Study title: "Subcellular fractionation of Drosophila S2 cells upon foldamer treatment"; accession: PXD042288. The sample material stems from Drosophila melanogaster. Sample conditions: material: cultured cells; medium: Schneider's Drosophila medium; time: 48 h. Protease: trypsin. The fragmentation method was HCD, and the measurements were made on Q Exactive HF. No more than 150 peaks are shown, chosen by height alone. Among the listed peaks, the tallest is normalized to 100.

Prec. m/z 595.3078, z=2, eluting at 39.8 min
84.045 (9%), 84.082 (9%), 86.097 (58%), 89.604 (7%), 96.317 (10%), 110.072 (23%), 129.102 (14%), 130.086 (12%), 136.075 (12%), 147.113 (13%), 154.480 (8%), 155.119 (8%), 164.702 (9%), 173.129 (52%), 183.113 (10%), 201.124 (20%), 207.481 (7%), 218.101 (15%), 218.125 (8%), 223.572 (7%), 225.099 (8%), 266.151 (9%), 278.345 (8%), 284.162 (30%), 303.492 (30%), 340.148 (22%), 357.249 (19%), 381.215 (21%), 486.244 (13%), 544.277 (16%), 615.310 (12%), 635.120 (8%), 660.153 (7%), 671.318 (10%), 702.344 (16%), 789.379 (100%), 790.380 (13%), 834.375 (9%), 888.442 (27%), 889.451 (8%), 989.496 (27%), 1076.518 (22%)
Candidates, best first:
- LSTVSSAYSFK [99%]
Mods: none | Chemical formula: C54H84N12O18 | Calculated monoisotopic mass: 1188.6027 Da | Precursor mass error: -1.3 ppm | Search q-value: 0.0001 | Source protein: Drebrin-like protein (Abp1, Q9VU84) | Observed mass: 1188.601 Da | Residues whose order the peaks leave open: S9-F10
Ion assignments:
m/z 84.082: imm(K-NH3)
m/z 86.097: imm(L/I)
m/z 129.102: y1-H2O
m/z 130.086: y1-NH3
m/z 136.075: imm(Y)
m/z 147.113: y1
m/z 173.129: a2
m/z 183.113: b2-H2O
m/z 201.124: b2
m/z 284.162: b3-H2O
m/z 381.215: y3
m/z 486.244: y9-H2O(2+)
m/z 544.277: y4
m/z 615.310: y5
m/z 702.344: y6
m/z 789.379: y7
m/z 790.380: y7 iso1
m/z 888.442: y8
m/z 889.451: y8 iso1
m/z 989.496: y9
m/z 1076.518: y10